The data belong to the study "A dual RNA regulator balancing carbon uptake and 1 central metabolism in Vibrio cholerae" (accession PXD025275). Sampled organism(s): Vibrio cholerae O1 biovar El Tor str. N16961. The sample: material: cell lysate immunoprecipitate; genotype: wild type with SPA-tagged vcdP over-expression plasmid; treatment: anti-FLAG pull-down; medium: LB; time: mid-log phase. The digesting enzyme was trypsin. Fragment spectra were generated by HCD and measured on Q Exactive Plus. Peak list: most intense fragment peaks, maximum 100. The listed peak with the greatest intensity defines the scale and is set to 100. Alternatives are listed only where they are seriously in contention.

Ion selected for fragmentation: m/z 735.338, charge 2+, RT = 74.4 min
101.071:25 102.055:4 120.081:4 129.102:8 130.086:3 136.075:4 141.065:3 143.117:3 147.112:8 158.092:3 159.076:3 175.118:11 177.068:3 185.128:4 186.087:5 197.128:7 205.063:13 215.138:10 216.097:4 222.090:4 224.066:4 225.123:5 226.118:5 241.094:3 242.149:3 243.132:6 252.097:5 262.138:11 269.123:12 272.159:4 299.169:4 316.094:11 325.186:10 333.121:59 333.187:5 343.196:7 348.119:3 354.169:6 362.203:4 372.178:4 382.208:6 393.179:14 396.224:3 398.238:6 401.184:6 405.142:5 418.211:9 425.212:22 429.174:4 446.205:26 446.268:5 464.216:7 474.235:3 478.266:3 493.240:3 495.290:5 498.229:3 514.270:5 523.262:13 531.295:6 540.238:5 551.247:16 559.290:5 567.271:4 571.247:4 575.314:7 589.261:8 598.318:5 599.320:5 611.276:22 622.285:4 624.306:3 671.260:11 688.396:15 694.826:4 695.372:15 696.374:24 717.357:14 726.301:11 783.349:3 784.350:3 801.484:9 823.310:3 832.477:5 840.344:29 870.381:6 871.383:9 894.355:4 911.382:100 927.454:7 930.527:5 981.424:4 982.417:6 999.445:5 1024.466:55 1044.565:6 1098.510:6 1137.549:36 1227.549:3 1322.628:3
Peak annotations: 175.118 y1+ +R, 425.212 y3+ +SY, 540.238 y4+ +D, 611.276 y5+ +A, 726.301 y6+ +D, 840.344 y7+ +N, 911.382 y8+ +A, 1024.466 y9+ +I, 1137.549 y10+ +L, 1322.628 y12+ +GQ, 205.063 b2+ +M(+15.99)G, 333.121 b3+ +Q, 446.205 b4+ +L, 559.290 b5+ +I, 158.092 y1-NH3+, 823.310 y7-NH3+, 894.355 y8-NH3+, 624.306 y11-H2O++, 141.065 b2-CH4SO+, 269.123 b3-CH4SO+, 316.094 b3-NH3+, 382.208 b4-CH4SO+, 429.174 b4-NH3+, 495.290 b5-CH4SO+, 177.068 a2+, 418.211 a4+, 531.295 a5+, 185.128 IA internal, 186.087 GQ internal, 242.149 QL internal, 299.169 GQL internal, 101.071 Q immonium, 136.075 Y immonium
Candidate: M(+15.99)GQLIANDADSYR
Match confidence: 99%
Mods: oxidation on M1
Theoretical neutral mass: 1468.6616 Da
Backbone bonds with an ion: 11 of 12
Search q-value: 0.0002
Order taken from the database: S11-Y12